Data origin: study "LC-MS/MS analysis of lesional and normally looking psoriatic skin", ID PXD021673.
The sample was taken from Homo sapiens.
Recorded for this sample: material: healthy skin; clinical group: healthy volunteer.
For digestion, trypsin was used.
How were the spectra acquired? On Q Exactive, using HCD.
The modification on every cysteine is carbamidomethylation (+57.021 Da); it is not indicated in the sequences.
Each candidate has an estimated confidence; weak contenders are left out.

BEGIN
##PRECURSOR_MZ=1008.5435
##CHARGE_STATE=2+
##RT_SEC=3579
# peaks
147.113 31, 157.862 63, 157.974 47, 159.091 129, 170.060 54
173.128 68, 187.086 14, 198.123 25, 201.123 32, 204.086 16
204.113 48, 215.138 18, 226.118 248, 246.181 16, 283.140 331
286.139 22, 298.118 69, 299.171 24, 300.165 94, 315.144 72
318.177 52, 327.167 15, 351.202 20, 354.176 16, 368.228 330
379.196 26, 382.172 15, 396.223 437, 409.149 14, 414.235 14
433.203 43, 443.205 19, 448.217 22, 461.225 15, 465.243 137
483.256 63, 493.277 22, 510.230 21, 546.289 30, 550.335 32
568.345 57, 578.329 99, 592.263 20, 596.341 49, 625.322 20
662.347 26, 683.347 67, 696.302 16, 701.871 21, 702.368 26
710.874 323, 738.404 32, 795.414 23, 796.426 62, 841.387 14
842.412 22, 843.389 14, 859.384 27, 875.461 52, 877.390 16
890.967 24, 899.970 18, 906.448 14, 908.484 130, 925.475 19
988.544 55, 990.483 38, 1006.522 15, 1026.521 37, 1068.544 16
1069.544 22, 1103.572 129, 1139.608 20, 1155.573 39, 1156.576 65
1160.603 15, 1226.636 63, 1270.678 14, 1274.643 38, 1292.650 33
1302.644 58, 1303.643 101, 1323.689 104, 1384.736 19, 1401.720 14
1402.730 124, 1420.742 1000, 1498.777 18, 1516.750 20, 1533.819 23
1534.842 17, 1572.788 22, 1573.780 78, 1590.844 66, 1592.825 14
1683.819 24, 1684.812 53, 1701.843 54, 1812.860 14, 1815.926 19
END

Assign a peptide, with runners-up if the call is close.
{"SIPQGLPPSLTELHLDGNK": "firm"}

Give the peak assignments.
y(1) (147.11); a(2) (173.13); internal PQ-CO (198.12); b(2) (201.12); internal LT (215.14); internal PQ (226.12); internal PQG (283.14); internal LDG (286.14); internal QGL (299.17); y(3)-H2O (300.17); y(3) (318.18); internal IPQG (396.22); y(4) (433.20); b(5)-H2O (465.24); b(5) (483.26); internal ELHL (493.28); y(5) (546.29); a(6) (568.35); b(6)-H2O (578.33); b(6) (596.34); internal PPSLTE (625.32); y(12)²⁺ (662.35); y(6) (683.35); y(13)-H2O²⁺ (701.87); y(13)-NH3²⁺ (702.37); y(13)²⁺ (710.87); y(7) (796.43); y(17)-NH3²⁺ (899.97); y(17)²⁺ (908.48); y(8) (925.48); y(9) (1026.52); y(10) (1139.61); y(11) (1226.64); y(12) (1323.69); y(13)-H2O (1402.73); y(13) (1420.74); y(14) (1533.82); y(15) (1590.84)

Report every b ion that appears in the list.
b2, b5 and b6.

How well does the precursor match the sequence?
+1.8 ppm, based on a calculated m/z of 1008.5417.

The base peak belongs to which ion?
Peak m/z 1420.742 -> y(13): the last 13 residues (PPSLTELHLDGNK), charge 1+.

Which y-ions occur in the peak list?
y1, y3, y4, y5, y6, y7, y8, y9, y10, y11, y12, y13, y14, y15 and y17.